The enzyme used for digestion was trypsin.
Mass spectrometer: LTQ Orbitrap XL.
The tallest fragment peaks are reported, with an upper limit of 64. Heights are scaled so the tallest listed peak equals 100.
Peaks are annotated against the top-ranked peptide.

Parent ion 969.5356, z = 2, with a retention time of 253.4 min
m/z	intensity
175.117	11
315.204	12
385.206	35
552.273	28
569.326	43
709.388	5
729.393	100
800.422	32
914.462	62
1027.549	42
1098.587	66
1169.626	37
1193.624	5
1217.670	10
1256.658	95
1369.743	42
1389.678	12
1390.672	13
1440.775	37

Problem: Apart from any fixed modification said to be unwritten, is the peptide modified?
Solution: None to report.

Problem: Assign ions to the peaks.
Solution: 175.117 (y1), 729.393 (y6), 800.422 (y7), 914.462 (y8), 1027.549 (y9), 1098.587 (y10), 1169.626 (y11), 1256.658 (y12), 1369.743 (y13), 1440.775 (y14), 385.206 (b4), 569.326 (b6)

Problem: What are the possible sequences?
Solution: DVLGLALSAALNAPIEQSR, confident